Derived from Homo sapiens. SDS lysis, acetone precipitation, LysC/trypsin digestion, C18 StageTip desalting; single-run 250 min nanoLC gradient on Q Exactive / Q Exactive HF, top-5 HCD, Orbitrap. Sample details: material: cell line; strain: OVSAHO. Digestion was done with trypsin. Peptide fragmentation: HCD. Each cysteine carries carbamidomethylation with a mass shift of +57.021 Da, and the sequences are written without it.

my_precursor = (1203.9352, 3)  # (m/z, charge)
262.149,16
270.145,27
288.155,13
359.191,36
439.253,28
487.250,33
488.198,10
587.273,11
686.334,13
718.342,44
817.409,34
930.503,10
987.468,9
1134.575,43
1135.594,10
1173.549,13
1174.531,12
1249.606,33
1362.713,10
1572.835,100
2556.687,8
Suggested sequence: SSLAQPQMMVVSDVADMFVPLLDGFLVNVNESR as its M+1 isotope, fairly confident
PTMs: none | Formula: C158H254N40O50S3 | Calculated monoisotopic mass: 3607.7725 Da | Matched intensity: 90% | Bonds covered: 11 of 32 | From protein: Protein transport protein Sec24C (SEC24C, P53992) | Taxon: Homo sapiens | Measured neutral mass: 3608.784 Da (M+1 peak)
Assigned peaks:
262.149 → y(2)
270.145 → b(3)-H2O
288.155 → b(3)
359.191 → b(4)
439.253 → internal-PLLD
487.250 → b(5)
488.198 → internal-PQMM
587.273 → y(5)-NH3
686.334 → internal-PQMMVV
718.342 → y(6)
817.409 → y(7)
930.503 → y(8)
1134.575 → y(10)
1249.606 → y(11)
1362.713 → y(12)
1572.835 → y(14)